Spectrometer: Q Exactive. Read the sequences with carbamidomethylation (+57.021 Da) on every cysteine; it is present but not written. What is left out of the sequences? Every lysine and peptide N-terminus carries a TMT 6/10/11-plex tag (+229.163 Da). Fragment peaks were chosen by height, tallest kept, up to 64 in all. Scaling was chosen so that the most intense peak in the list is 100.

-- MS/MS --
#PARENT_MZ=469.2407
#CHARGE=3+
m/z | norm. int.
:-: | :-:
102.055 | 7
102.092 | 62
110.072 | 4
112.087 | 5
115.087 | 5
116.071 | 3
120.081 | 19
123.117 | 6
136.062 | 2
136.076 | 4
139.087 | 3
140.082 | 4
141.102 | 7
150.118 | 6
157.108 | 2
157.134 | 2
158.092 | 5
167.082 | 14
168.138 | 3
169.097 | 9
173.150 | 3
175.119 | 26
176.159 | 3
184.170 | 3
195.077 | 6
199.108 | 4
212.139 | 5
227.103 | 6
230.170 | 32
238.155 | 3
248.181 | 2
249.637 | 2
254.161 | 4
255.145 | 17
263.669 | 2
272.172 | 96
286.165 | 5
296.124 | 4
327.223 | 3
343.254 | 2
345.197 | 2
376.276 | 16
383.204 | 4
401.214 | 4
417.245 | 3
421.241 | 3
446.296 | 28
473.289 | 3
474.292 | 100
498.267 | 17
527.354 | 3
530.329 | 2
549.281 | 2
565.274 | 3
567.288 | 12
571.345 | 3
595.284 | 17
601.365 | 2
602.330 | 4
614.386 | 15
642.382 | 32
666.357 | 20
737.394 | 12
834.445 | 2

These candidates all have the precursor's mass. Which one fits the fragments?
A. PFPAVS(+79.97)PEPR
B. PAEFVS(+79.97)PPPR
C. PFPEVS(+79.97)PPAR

PFPAVS(+79.97)PEPR (A). Match counts for b and y ions: 9 for A, 3 for B and 4 for C.

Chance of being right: 0.99
Ion assignments:
* 175.119 = y1
* 272.172 = y2
* 401.214 = y3
* 498.267 = y4
* 249.637 = y4++
* 327.223 = b1
* 474.292 = b2
* 571.345 = b3
* 642.382 = b4
* 157.108 = y1-H2O
* 158.092 = y1-NH3
* 254.161 = y2-H2O
* 255.145 = y2-NH3
* 383.204 = y3-H2O
* 567.288 = y5-H3PO4
* 666.357 = y6-H3PO4
* 737.394 = y7-H3PO4
* 834.445 = y8-H3PO4
* 446.296 = a2
* 614.386 = a4
* 141.102 = internal PA-CO
* 169.097 = internal PA
* 199.108 = internal PE-CO
* 227.103 = internal PE
* 102.055 = imm E
* 112.087 = imm R-NH3
* 120.081 = imm F
* 230.170 = tag ion